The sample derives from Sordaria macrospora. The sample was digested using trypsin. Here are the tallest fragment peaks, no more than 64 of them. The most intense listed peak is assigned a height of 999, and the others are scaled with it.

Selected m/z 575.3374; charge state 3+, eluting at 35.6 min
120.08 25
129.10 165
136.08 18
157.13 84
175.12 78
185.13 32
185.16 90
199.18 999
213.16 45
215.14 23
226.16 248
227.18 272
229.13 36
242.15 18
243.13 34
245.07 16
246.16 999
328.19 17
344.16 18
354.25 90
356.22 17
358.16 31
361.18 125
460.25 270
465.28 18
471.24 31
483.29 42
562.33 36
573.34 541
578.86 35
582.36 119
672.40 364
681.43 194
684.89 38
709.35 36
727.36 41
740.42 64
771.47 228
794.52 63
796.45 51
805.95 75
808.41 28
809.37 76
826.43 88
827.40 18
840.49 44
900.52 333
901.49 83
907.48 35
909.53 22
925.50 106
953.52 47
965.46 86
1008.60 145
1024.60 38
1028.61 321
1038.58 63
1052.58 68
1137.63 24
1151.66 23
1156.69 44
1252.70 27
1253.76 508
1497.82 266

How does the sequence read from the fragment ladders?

Precursor: m/z 575.3374; charge: 3+; neutral mass: 1722.990 Da.

y ions read from the C-terminal end; the starting point is water plus a proton (19.018):
y1 175.12: +156.10 = R
y2 246.16: +71.04 = A
y3 361.18: +115.02 = D
y4 460.25: +99.07 = V
y5 573.34: +113.09 = L/I
y6 672.40: +99.06 = V
y7 771.47: +99.07 = V
y8 900.52: +129.05 = E
y9 1028.61: +128.09 = K
y10 1156.69: +128.08 = K
y11 1253.76: +97.07 = P
y13 1497.82: +244.06 = possibly D + E
From the last y ion to the intact peptide (MH+): 226.18 = a mass that would fit L/I + L/I

Series: b; read from: N-terminus; start: a proton (1.007):
b2 227.18: +226.17 = a mass that would fit L/I + L/I
b3 356.22: +129.04 = E
b4 471.24: +115.02 = D
b? 953.52: +482.28 = a gap that this step does not resolve
b? 1151.66: +198.14 = a mass that would fit V + V

Sequence with mass gaps: [gap 226.17]EDPKKEVVLVDAR. Mass does not tell L from I, so L stands for either.

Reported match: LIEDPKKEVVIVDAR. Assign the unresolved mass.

226.17 = LI (calculated 226.168)
The whole peptide comes to 1722.988 Da, against 1722.990 measured.

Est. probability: 0.99
Ions assigned: 175.12 [y1], 246.16 [y2], 361.18 [y3], 460.25 [y4], 573.34 [y5], 672.40 [y6], 771.47 [y7], 900.52 [y8], 1028.61 [y9], 1156.69 [y10], 578.86 [y10(2+)], 1253.76 [y11], 684.89 [y12(2+)], 1497.82 [y13], 805.95 [y14(2+)], 227.18 [b2], 356.22 [b3], 471.24 [b4], 953.52 [b8], 1151.66 [b10], 229.13 [y2-NH3], 344.16 [y3-NH3], 740.42 [y13-H2O(2+)], 199.18 [a2], 185.16 [internal VI-CO], 213.16 [internal VI], 215.14 [internal IE-CO], 226.16 [internal PK], 243.13 [internal IE], 245.07 [internal ED], 328.19 [internal EVV], 354.25 [internal PKK], 358.16 [internal IED], 483.29 [internal PKKE], 582.36 [internal PKKEV], 681.43 [internal PKKEVV]